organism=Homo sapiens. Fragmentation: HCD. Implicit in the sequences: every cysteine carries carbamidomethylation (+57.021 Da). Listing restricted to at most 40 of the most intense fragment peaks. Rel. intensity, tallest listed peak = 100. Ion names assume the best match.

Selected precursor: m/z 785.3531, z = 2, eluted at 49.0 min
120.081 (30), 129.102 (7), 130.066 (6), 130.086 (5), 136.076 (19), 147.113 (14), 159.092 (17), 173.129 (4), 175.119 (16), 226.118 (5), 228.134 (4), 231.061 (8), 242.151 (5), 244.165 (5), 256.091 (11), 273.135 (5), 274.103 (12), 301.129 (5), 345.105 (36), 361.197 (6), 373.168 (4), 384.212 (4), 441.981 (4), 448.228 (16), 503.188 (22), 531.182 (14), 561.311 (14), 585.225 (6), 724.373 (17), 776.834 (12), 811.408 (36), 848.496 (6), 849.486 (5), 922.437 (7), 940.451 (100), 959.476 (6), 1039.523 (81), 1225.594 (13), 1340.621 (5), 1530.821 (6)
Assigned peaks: y1 +R (175.119), y2 +W (361.197), y3 +S (448.228), y4 +L (561.311), y5 +Y (724.373), y6 +S (811.408), y7 +E (940.451), y8 +V (1039.523), y9 +W (1225.594), b2 +DD (231.061), b3 +N (345.105), b4 +W (531.182), y7-H2O (922.437), a4 (503.188), prec-NH3^2+ (776.834), int NW-CO (273.135), int NW (301.129), Y immonium (136.076), W immonium (159.092)
Top candidate: DDNWVESYLSWR [near certain, 99%]
Calculated monoisotopic mass: 1568.6896 Da; Precursor error: +1.3 ppm; Share of listed intensity explained: 74%; Protein's organism: Homo sapiens